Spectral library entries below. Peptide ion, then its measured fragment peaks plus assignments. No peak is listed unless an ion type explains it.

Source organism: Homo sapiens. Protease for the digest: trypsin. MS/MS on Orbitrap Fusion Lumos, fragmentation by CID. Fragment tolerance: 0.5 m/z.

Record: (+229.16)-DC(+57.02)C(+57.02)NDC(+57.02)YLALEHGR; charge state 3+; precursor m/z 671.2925
341.75 10 y_6^2
369.20 28 y_3
398.28 9 y_7^2
447.72 36 b_5^2
479.99 11 y_8^2
498.25 49 y_4
505.27 15 b_2
527.76 12 b_6^2
559.83 20 y_9^2
609.35 16 b_7^2
611.32 71 y_5
612.36 10 y_5 isotope
682.34 100 y_6
683.34 16 y_6 isotope
701.38 14 b_9^2
779.37 11 b_4
795.41 59 y_7
796.36 14 y_7 isotope
890.88 11 b_12^2
894.32 29 b_5
919.46 7 b_13^2
958.47 22 y_8
1054.34 33 b_6
1055.25 9 b_6 isotope
1217.41 37 b_7
1218.40 7 b_7 isotope
1330.44 7 b_8
Est. probability: 99%

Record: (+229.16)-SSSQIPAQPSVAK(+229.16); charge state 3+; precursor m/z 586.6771
365.75 57 y_5^2
376.30 16 y_1
415.29 5 b_6^2
420.91 5 y_6-H2O^2
429.78 6 y_6^2
447.29 43 y_2
450.83 6 b_7^2
513.86 58 y_8^2
546.36 7 y_3
563.30 9 b_9^2
570.28 3 y_9^2
597.83 3 b_10-H2O^2
619.31 6 b_4
633.38 8 y_4
647.46 39 b_11-H2O^2
656.38 11 b_11^2
691.96 13 b_12^2
730.50 69 y_5
731.41 11 y_5 isotope
732.37 100 b_5
733.37 12 b_5 isotope
900.46 5 b_7
1028.50 36 b_8
1029.49 8 b_8 isotope
Est. probability: 99%

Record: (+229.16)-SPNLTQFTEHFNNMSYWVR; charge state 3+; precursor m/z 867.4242
641.27 63 b_4
677.63 73 y_10^2
710.29 39 y_5
742.51 38 b_5
766.59 56 b_11^2
823.68 59 b_12^2
955.41 59 y_7
980.64 42 y_15^2
1017.59 65 b_7
1069.47 98 y_8
1142.87 69 y_18^2
1213.88 71 b_18^2
1216.47 100 y_9
1230.61 38 b_9-NH3
1247.58 87 b_9
1248.59 71 b_9 isotope
1353.70 52 y_10
1354.63 49 y_10 isotope
Est. probability: 99%

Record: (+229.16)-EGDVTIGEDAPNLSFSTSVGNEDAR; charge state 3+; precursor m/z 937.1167
604.25 15 y_5
630.32 10 b_4
661.28 100 y_6
662.16 10 y_6 isotope
731.34 8 b_5
760.32 26 y_7
770.96 100 b_13^2
788.58 10 y_15-H2O^2
797.38 44 y_15^2
805.54 15 b_14-H2O^2
814.42 11 b_14^2
832.88 7 y_16^2
844.43 39 b_6
847.34 29 y_8
878.96 24 b_15-H2O^2
901.48 6 b_7
948.41 11 y_9
973.02 22 b_17-H2O^2
983.44 7 y_19^2
1016.48 15 b_18-H2O^2
1030.52 11 b_8
1035.45 34 y_10
1066.06 55 b_19-H2O^2
1103.57 7 b_20^2
1145.53 15 b_9
1182.49 14 y_11
1216.59 87 b_10
1217.59 18 b_10 isotope
1225.16 16 b_22^2
1269.52 21 y_12
1540.71 13 b_13
1593.64 7 y_15
1627.65 6 b_14
Est. probability: 99%